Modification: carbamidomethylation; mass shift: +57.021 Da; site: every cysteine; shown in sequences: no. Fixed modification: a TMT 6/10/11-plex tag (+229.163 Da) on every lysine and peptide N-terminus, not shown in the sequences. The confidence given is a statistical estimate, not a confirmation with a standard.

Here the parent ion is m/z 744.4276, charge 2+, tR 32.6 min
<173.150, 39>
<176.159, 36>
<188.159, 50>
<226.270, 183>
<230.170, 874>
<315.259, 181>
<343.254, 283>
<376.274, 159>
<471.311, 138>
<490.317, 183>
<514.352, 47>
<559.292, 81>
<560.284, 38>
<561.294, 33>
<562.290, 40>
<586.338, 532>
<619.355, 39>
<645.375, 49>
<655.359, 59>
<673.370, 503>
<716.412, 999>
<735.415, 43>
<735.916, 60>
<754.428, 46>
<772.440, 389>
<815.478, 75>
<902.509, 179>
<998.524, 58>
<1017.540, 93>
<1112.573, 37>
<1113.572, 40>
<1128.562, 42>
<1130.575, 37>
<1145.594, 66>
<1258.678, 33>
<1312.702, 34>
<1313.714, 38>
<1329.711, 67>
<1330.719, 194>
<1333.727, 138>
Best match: LQDSVPENK
Est. probability: 99%
PTMs: only the fixed ones | Share of listed intensity explained: 82% | Protein match: Proliferation marker protein Ki-67 (MKI67, P46013) | Position in protein: 3079-3087 | Organism: Homo sapiens | Stretches of unproven order: none
Explained peaks:
- y1, 376.274
- y2, 490.317
- y3, 619.355
- y4, 716.412
- y5, 815.478
- y6, 902.509
- y7, 1017.540
- y8, 1145.594
- b1, 343.254
- b2, 471.311
- b3, 586.338
- b4, 673.370
- b5, 772.440
- b7, 998.524
- b8, 1112.573
- y8-NH3, 1128.562
- b4-H2O, 655.359
- b5-H2O, 754.428
- a1, 315.259
- a4, 645.375
- precursor-H2O(2+), 735.415
- precursor-NH3(2+), 735.916
- cleaved tag, 230.170
- b8 iso1, 1113.572

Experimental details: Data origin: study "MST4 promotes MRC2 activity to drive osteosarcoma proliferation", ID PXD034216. Organism: Homo sapiens. Experimental condition: strain: SaOS-2; material: osteosarcoma cells; tmt mix: MST4 overexpression and empty vector control, three replicates each. The digest was prepared with trypsin. Acquisition details: instrument Orbitrap Fusion, fragmentation HCD.